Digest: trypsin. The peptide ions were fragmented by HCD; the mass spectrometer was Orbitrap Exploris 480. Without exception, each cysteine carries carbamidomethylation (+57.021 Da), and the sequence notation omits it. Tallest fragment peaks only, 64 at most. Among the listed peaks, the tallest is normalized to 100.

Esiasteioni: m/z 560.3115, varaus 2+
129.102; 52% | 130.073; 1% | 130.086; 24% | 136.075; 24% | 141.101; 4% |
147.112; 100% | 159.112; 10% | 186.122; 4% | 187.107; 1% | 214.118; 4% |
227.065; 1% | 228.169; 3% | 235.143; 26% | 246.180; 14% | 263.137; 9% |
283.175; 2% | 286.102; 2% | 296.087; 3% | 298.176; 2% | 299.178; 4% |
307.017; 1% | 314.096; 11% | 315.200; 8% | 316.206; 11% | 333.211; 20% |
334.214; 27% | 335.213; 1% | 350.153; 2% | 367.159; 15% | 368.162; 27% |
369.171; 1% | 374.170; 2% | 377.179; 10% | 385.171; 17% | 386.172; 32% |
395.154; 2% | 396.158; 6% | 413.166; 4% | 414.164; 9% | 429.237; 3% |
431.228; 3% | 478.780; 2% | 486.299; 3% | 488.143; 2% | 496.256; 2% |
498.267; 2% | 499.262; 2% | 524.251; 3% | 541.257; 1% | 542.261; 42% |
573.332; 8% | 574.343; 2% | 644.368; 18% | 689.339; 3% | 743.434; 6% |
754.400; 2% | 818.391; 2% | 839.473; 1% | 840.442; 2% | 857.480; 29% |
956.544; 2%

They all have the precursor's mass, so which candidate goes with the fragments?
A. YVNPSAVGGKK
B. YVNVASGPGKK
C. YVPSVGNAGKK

B: YVNVASGPGKK. The b and y ions that match come to 8 for A, 11 for B and 6 for C.

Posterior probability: 99%
Fragment annotation: 129.102 is y1-H2O, 130.086 is y1-NH3, 136.075 is imm(Y), 147.112 is y1, 186.122 is int(GK), 214.118 is int(VN), 235.143 is a2, 263.137 is b2, 283.175 is int(PGK), 315.200 is y3-NH3, 377.179 is b3, 429.237 is y9++, 478.780 is y10++, 486.299 is y5, 573.332 is y6, 644.368 is y7, 743.434 is y8, 839.473 is y9-H2O, 840.442 is y9-NH3, 857.480 is y9, 956.544 is y10